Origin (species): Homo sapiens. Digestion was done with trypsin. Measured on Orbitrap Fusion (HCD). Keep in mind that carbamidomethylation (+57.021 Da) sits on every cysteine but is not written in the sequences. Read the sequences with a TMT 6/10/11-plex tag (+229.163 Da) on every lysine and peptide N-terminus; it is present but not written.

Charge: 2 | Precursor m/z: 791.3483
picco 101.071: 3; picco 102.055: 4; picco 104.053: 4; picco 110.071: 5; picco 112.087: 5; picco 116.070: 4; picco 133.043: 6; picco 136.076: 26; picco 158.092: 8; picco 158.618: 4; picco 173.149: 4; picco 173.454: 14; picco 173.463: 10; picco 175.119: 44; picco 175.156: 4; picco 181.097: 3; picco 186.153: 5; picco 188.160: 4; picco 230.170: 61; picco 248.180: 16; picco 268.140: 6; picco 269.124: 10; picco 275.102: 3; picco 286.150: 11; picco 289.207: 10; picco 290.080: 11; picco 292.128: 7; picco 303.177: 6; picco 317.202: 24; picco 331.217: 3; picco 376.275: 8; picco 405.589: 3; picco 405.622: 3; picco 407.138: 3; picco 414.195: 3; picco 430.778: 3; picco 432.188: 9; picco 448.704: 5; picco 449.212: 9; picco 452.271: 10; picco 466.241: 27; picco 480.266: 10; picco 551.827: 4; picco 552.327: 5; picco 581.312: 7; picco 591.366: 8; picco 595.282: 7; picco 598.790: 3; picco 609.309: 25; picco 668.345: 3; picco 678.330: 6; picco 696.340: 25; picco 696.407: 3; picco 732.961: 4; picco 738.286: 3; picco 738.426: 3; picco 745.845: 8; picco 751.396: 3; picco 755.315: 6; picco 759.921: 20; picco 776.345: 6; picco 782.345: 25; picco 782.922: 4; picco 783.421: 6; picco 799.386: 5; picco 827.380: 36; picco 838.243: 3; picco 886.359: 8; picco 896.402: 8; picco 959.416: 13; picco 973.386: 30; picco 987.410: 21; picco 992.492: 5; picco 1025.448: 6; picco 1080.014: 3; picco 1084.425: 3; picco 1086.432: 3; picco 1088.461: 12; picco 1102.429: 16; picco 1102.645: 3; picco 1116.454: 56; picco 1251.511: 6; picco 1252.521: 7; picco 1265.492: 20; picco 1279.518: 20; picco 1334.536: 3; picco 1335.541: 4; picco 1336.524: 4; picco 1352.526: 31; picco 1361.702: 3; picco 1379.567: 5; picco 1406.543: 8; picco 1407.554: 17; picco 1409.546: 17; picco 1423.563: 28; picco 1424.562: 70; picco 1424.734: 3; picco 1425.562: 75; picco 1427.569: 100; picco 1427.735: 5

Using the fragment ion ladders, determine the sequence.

The precursor, m/z 791.3483 with charge state 2+, has neutral mass 1580.682 Da.

The y ladder begins at 19.018 (water plus a proton) and is read from the C-terminus:
y1 175.119: +156.101 = R
y2 303.177: +128.058 = Q
y3 466.241: +163.064 = Y
y4 595.282: +129.041 = E
y5 755.315: +160.033 = C(+57.02)
y6 886.359: +131.044 = M
y7 973.386: +87.027 = S
y8 1102.429: +129.043 = E
y9 1265.492: +163.063 = Y
Spacing between the final y ion and MH+: 316.20 = S with the terminal +229.16

Take a proton (1.007) as the start and read the b series from the N-terminus:
b1 317.202: +316.195 = S with the terminal +229.16
b2 480.266: +163.064 = Y
b3 609.309: +129.043 = E
b4 696.340: +87.031 = S
b5 827.380: +131.040 = M
b6 987.410: +160.030 = C(+57.02)
b7 1116.454: +129.044 = E
b8 1279.518: +163.064 = Y
From the end of the b ladder to the whole peptide (MH+, less water): 284.16 = a gap consistent with Q + R

Peptide match SYESMCEYQR; calc. mass 1580.680 Da.

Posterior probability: 99%
Assigned peaks: 101.071 is Imm-Q, 102.055 is Imm-E, 104.053 is Imm-M, 112.087 is Imm-R-NH3, 133.043 is Imm-C(cam), 136.076 is Imm-Y, 158.092 is y1-NH3, 175.119 is y1, 230.170 is intact tag, 286.150 is y2-NH3, 289.207 is a1, 290.080 is internal-CE, 292.128 is internal-YQ, 303.177 is y2, 317.202 is b1, 449.212 is y3-NH3, 452.271 is a2, 466.241 is y3, 480.266 is b2, 581.312 is a3, 595.282 is y4, 609.309 is b3, 668.345 is a4, 678.330 is b4-H2O, 696.340 is b4, 738.286 is y5-NH3, 755.315 is y5, 782.345 is precursor-H2O++, 799.386 is a5, 827.380 is b5, 886.359 is y6, 959.416 is a6, 973.386 is y7, 987.410 is b6, 1084.425 is y8-H2O, 1088.461 is a7, 1102.429 is y8, 1116.454 is b7, 1265.492 is y9, 1279.518 is b8